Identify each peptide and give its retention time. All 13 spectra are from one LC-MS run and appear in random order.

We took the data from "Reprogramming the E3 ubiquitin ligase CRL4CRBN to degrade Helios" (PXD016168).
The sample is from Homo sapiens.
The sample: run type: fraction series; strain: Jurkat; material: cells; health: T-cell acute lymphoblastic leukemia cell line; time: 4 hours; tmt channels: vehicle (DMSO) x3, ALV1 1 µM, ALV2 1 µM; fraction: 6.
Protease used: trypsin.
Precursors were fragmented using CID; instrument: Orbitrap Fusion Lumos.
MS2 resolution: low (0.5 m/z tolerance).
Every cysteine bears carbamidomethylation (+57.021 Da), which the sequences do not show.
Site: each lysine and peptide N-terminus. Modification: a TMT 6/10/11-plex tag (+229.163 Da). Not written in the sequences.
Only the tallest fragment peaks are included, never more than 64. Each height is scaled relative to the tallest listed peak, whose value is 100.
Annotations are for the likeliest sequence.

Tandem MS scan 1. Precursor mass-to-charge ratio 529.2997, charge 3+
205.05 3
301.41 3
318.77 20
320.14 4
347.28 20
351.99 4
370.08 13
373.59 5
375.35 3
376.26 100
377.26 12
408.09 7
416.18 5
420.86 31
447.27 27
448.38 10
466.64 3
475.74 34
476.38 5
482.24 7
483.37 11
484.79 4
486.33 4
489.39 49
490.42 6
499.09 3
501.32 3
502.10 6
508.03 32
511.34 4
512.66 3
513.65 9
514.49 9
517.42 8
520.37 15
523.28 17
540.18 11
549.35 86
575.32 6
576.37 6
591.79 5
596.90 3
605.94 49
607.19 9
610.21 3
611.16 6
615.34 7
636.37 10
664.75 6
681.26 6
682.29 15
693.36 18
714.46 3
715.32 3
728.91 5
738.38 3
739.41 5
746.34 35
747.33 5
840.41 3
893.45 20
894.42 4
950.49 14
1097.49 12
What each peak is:
y1 376.26
b9^2+ 549.35
b10^2+ 605.94
y2 489.39
b6 746.34
b8^2+ 475.74
y5^2+ 420.86
b7^2+ 447.27
y4^2+ 347.28
b7 893.45
y3^2+ 318.77
y4 693.36
parent-H2O^3+ 523.28
b8 950.49
y1 isotope 377.26
b9 1097.49
b9-H2O^2+ or b4-H2O 540.18
b3-H2O 483.37
y3 636.37
b5 615.34
y2 isotope 490.42
b6 isotope 747.33
y6^2+ 486.33
b7 isotope 894.42
y5 840.41
b3 501.32
Proposed peptides: {"GTLGGMFGM(+15.99)LK": "confident"}
Recorded at 141.2 min

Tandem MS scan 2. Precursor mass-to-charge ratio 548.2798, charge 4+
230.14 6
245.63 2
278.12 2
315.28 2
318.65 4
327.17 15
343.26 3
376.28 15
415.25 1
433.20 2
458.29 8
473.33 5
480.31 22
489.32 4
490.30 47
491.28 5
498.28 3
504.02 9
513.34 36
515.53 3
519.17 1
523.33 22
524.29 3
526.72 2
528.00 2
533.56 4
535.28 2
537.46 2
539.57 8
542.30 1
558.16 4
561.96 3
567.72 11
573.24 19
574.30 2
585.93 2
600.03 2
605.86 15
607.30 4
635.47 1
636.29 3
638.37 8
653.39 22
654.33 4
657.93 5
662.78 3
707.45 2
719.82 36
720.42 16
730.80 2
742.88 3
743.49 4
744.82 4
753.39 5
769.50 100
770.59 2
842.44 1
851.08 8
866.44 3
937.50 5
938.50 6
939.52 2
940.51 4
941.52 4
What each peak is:
b10^2+ 769.50
y2 490.30
b9^2+ 719.82
b10^3+ 513.34
b9^3+ 480.31
y3 653.39
y1 376.28
y3^2+ 327.17
b12^3+ 605.86
b11^3+ or y11^3+ 567.72
y3 isotope 654.33
b8^2+ 662.78
y5 866.44
Proposed peptides: {"M(+15.99)NHHPEWFNVYNK": "confident"}
Recorded at 60.8 min

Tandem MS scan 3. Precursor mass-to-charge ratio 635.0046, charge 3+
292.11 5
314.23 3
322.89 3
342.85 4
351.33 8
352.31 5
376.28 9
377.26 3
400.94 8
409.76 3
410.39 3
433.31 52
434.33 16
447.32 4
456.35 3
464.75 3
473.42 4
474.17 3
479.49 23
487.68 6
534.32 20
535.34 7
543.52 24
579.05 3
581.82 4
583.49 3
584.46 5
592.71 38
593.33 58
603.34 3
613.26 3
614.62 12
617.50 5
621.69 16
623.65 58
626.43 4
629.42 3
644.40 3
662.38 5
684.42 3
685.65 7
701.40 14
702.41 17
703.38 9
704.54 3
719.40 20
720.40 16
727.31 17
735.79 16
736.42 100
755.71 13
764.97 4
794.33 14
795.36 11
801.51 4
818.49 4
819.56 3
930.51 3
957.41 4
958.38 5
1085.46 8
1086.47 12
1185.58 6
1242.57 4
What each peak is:
y2 433.31
b9^2+ 592.71
b8^2+ 543.52
b7^2+ 479.49
y3 534.32
y5 719.40
y5-NH3 702.41
b12-H2O^2+ or b12-NH3^2+ 727.31
b12^2+ 735.79
y2 isotope 434.33
b10^2+ 621.69
y5-H2O 701.40
b6 794.33
y1 376.28
y5-NH3 isotope 703.38
b8 1085.46
y3 isotope 535.34
y4 662.38
y6-NH3 801.51
b7 957.41
y6 818.49
y4-H2O 644.40
b5-H2O 613.26
y7-H2O^2+ 464.75
a5 603.34
y6^2+ 409.76
y1 isotope 377.26
Proposed peptides: {"GADSAYYQVGQTGK": "confident"}
Recorded at 44.2 min

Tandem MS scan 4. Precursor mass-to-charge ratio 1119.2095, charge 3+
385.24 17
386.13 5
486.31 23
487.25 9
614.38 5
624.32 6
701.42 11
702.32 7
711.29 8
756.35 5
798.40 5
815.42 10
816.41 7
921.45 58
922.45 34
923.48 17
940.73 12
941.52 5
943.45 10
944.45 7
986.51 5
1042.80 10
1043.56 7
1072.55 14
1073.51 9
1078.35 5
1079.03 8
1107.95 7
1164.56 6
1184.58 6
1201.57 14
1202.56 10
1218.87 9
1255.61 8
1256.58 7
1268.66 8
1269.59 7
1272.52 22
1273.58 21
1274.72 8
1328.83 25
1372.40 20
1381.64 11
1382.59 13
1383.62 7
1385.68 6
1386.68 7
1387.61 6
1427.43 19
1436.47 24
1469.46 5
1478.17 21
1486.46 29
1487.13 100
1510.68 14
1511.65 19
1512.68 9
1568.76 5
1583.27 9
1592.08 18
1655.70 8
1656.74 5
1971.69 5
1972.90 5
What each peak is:
b6 921.45
b6 isotope 922.45
b25^2+ 1486.46
y4 486.31
y11 1272.52
y11 isotope 1273.58
y3 385.24
b11 1510.68
y9 1072.55
y10 1201.57
y6 701.42
b10 1381.64
y8 943.45
y10 isotope 1202.56
y7 815.42
b17^2+ 1042.80
y9 isotope 1073.51
y4 isotope 487.25
y11-NH3 1255.61
b4 711.29
b9 1268.66
y8 isotope 944.45
y11-NH3 isotope 1256.58
b9 isotope 1269.59
y6 isotope 702.32
b3 624.32
y10-NH3 1184.58
y12 1385.68
y3 isotope 386.13
y5 614.38
y7-NH3 798.40
Proposed peptides: {"YACSPLPSYLEGSGCVIAEEQNSQTPLR": "confident"}
Recorded at 165.4 min

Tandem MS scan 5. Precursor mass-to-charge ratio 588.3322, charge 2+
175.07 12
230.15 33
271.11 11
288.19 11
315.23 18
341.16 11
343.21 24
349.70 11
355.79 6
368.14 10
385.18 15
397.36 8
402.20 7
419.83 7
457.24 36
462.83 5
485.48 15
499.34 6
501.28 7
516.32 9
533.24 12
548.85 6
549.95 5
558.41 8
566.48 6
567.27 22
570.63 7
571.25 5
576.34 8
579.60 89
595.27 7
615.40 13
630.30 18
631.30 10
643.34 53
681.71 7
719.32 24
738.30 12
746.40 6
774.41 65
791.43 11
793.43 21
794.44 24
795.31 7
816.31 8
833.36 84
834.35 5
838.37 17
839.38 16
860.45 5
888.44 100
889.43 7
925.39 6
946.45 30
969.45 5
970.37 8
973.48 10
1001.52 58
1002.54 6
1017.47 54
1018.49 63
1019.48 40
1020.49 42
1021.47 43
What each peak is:
b5 888.44
parent-H2O^2+ 579.60
y6 833.36
b4 774.41
b6 1001.52
b3 643.34
b2 457.24
b1 343.21
y5 719.32
a1 315.23
y3-NH3 385.18
a3 615.40
y1 175.07
y4 533.24
y2 288.19
y2-NH3 271.11
a6 973.48
y4-NH3 516.32
y6-NH3 816.31
b5 isotope 889.43
y3 402.20
b6 isotope 1002.54
a4 746.40
y6 isotope 834.35
a5 860.45
Proposed peptides: {"LNWMNLR": "confident"}
Recorded at 121.0 min

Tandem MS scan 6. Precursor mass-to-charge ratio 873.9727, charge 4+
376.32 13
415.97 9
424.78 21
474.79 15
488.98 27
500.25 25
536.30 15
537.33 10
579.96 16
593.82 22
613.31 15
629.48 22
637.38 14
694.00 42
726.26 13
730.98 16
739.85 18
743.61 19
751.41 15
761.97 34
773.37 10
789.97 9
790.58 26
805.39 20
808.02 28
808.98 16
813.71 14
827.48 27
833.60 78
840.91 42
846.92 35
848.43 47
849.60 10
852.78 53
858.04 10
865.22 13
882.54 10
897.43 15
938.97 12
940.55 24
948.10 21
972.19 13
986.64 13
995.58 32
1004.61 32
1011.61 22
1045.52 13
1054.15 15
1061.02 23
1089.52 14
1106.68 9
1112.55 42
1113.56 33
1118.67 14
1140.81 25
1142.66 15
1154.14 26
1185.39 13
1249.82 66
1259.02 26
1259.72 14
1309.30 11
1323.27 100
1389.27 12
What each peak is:
b18^2+ 1323.27
b17^3+ 833.60
b17^2+ 1249.82
y5 848.43
b8^2+ 694.00
y10^2+ 761.97
y6 995.58
y14^2+ 1004.61
b10^2+ 808.02
b4^2+ 488.98
y19^2+ 1259.02
y17^2+ 1154.14
b7^2+ 629.48
b6^2+ 593.82
y5^2+ 424.78
b9^2+ 743.61
y4 751.41
y15^2+ 1054.15
y2 536.30
y16^2+ 1118.67
y3 637.38
b3 813.71
y1 376.32
b16^2+ 1185.39
y21^2+ 1389.27
y5 isotope 849.60
Proposed peptides: {"EKPYPIAEVEQLDRLEEFPNTCK": "confident"}
Recorded at 169.3 min

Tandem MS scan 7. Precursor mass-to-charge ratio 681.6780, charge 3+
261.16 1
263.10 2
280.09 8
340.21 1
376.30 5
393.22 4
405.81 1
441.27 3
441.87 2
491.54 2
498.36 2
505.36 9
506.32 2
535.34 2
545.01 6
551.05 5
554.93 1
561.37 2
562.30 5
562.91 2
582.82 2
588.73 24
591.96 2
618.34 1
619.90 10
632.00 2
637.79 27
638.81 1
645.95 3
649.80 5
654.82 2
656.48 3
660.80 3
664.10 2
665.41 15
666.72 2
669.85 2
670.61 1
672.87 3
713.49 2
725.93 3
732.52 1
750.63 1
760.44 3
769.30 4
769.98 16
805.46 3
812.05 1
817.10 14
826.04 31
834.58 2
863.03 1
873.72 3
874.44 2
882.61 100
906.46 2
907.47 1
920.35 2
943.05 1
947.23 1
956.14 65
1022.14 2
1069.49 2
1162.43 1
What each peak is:
b14^2+ 882.61
b15^2+ 956.14
b13^2+ 826.04
b13-H2O^2+ 817.10
b9^2+ 619.90
y2 280.09
b8^2+ 562.30
y3 393.22
b12^2+ 769.30
y7 805.46
b6^2+ 441.27
b11^2+ 725.93
b12-H2O^2+ 760.44
y8 920.35
Proposed peptides: {"HIAQMANQDPDSILFN": "confident"}
Recorded at 122.9 min

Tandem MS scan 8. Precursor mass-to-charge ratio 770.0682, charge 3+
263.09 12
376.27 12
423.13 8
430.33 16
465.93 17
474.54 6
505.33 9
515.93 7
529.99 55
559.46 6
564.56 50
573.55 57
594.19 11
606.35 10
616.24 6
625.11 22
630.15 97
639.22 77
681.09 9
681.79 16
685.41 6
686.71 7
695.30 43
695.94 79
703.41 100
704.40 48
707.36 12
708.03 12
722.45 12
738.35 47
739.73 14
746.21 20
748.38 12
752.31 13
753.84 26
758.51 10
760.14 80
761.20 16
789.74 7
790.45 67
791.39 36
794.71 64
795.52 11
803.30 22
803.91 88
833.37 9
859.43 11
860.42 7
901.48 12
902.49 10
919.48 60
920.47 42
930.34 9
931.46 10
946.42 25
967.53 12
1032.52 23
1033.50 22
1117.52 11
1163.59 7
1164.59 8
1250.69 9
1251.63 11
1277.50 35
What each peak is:
y4 703.41
b11^2+ 760.14
b9^2+ 639.22
y5 790.45
y6 919.48
b8^2+ 573.55
b7^2+ or y12^3+ 529.99
y4 isotope 704.40
b10^2+ 695.30
y6 isotope 920.47
y5 isotope 791.39
y7 1032.52
b12^2+ 803.30
b6^2+ 465.93
b2 or b5^2+ 430.33
b4 722.45
y6-H2O 901.48
y1 376.27
b5 859.43
y3 606.35
y9 1250.69
b6 930.34
y10-H2O^2+ 681.09
y2 505.33
y8 1163.59
b5 isotope 860.42
y4-H2O 685.41
Proposed peptides: {"LSYEHAQSMIESPTEK": "confident"}
Recorded at 73.2 min

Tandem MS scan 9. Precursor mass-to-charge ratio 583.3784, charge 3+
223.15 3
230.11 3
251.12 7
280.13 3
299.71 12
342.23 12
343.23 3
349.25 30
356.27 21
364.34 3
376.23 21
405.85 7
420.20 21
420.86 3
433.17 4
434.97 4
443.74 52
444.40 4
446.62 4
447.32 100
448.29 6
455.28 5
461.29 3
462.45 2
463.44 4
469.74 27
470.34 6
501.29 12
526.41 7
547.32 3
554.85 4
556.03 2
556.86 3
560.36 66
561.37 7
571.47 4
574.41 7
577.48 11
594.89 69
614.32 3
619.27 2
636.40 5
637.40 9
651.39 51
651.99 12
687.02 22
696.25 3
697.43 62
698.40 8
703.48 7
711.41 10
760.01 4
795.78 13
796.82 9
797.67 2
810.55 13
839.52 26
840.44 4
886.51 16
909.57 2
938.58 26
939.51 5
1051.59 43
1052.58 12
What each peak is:
y2 447.32
b9^2+ 594.89
y3 560.36
y4 697.43
b10^2+ 651.39
b8 1051.59
y4^2+ 349.25
b7^2+ 469.74
b7 938.58
b6 839.52
b11^2+ 687.02
y1 376.23
b6^2+ 420.20
b5^2+ 356.27
y5 810.55
b3 501.29
b4^2+ 299.71
b8 isotope 1052.58
parent-H2O^3+ 577.48
b5 711.41
y4 isotope 698.40
y3 isotope 561.37
y11^2+ 703.48
y5^2+ 405.85
b8^2+ 526.41
y2 isotope 448.29
y6^2+ 455.28
b7 isotope 939.51
b2 444.40
b6 isotope 840.44
y6 909.57
Proposed peptides: {"LTGPIQVIHLAK": "confident"}
Recorded at 136.9 min

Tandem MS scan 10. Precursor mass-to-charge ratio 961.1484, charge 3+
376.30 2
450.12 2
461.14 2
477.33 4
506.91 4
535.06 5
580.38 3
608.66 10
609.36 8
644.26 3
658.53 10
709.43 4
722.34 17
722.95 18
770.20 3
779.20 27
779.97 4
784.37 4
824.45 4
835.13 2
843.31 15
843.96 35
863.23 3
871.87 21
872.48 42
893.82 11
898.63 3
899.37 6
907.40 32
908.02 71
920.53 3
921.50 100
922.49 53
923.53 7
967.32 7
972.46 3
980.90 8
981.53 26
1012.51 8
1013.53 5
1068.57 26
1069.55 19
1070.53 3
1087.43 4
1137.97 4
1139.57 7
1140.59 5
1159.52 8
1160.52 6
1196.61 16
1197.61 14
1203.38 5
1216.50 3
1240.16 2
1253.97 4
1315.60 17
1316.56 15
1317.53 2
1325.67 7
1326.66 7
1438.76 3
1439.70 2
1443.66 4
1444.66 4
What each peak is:
y6 921.50
y6 isotope 922.49
b14^2+ 907.40
b11^2+ 779.20
y7 1068.57
b13^2+ 871.87
y7 isotope 1069.55
b9 1315.60
b10^2+ 722.34
y9 1196.61
b12^2+ 843.31
b9 isotope 1316.56
y9 isotope 1197.61
b8^2+ 608.66
b9^2+ 658.53
b6 1012.51
b15^2+ 980.90
b7 1159.52
y8 1139.57
y10 1325.67
b7 isotope 1160.52
b5 899.37
b6 isotope 1013.53
y8 isotope 1140.59
b6^2+ 506.91
b10 isotope 1444.66
y4 709.43
y5 824.45
b4 784.37
b10 1443.66
b7^2+ 580.38
y11 1438.76
b8 1216.50
y11 isotope 1439.70
y1 376.30
Proposed peptides: {"HQCEDIFGVQLEGAFPDTMTK": "confident"}
Recorded at 173.6 min

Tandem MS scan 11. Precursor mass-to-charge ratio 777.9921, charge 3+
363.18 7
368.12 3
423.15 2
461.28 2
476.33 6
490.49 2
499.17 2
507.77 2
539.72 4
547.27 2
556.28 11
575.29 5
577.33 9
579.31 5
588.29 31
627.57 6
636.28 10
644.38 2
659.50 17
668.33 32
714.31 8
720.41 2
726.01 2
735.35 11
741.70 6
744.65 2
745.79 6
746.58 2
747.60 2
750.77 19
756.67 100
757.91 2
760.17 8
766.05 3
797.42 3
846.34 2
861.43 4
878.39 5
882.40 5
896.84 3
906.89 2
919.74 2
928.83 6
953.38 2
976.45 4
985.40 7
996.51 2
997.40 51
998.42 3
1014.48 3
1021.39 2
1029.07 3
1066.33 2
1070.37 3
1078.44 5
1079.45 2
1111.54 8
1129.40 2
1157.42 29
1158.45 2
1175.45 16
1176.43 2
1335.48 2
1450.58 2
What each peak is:
b6 997.40
y11^2+ 668.33
y10^2+ 588.29
b7 1157.42
y11-H2O^2+ 659.50
y10 1175.45
b4 735.35
y5 577.33
y6 714.31
y3 363.18
b14^2+ 985.40
b13^2+ 928.83
y4 476.33
y9 1078.44
b5 882.40
b3 575.29
b12^2+ 878.39
y7 861.43
b14-H2O^2+ 976.45
y9^2+ 539.72
b15^2+ 1029.07
b16-H2O^2+ 1070.37
b6 isotope 998.42
y12^2+ 726.01
a3 547.27
y10 isotope 1176.43
y8 1021.39
b7 isotope 1158.45
y9 isotope 1079.45
y12 1450.58
y11 1335.48
Proposed peptides: {"CANCFDCPGCM(+15.99)HTLSTR": "confident"}
Recorded at 26.6 min

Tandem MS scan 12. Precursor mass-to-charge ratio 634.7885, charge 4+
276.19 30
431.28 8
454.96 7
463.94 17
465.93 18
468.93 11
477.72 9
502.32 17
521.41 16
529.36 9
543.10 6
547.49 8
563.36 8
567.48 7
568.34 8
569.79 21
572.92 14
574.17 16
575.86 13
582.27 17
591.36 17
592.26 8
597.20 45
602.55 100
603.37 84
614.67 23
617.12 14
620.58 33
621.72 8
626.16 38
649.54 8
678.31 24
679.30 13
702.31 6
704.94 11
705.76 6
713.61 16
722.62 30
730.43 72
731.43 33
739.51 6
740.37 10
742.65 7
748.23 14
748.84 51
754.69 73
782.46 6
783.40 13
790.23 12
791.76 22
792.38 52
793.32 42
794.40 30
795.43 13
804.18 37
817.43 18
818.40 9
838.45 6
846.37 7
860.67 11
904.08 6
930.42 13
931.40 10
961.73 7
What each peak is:
b18^3+ 754.69
b5 730.43
y6 793.32
b13^2+ 804.18
b15^3+ 620.58
b5 isotope 731.43
b12^2+ 722.62
y2 276.19
y5 678.31
y13^2+ 791.76
b6 817.43
y7^2+ 465.93
b3 502.32
y4 591.36
b8^2+ 521.41
y12^2+ 748.23
y7 930.42
y5 isotope 679.30
y11^2+ 704.94
y14^2+ 860.67
b6 isotope 818.40
b7^2+ 477.72
y8^2+ 547.49
y4 isotope 592.26
y16^2+ 961.73
y12-H2O^2+ 739.51
y15^2+ 904.08
Proposed peptides: {"GSQIDSHSSNSNYHDSWETR": "confident"}
Recorded at 16.3 min

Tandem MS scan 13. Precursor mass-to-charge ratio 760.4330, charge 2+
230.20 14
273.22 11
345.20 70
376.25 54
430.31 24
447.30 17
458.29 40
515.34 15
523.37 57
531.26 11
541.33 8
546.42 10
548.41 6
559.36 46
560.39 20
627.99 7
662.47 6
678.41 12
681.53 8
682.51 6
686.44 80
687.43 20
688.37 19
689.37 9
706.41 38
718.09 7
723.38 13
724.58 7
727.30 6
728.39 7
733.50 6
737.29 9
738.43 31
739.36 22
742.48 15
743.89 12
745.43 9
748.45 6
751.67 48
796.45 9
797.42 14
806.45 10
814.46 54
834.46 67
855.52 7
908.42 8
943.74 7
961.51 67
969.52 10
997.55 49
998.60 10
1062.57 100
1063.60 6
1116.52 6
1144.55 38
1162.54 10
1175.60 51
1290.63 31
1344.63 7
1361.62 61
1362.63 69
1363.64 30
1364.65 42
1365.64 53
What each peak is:
y6 1062.57
y3 686.44
b1 345.20
y5 961.51
b5 834.46
y2 523.37
y4 814.46
y1 376.25
y7 1175.60
b6 997.55
parent-H2O^2+ 751.67
b3 559.36
b2 458.29
b7 1144.55
b4 706.41
a2 430.31
y3 isotope 687.43
b3 isotope 560.39
y4-NH3 797.42
a4 678.41
a3 531.26
a5 806.45
a6 969.52
b6 isotope 998.60
y4-H2O 796.45
b3-H2O 541.33
a7 1116.52
y6 isotope 1063.60
Proposed peptides: {"DITFQYFK": "confident"}
Recorded at 141.3 min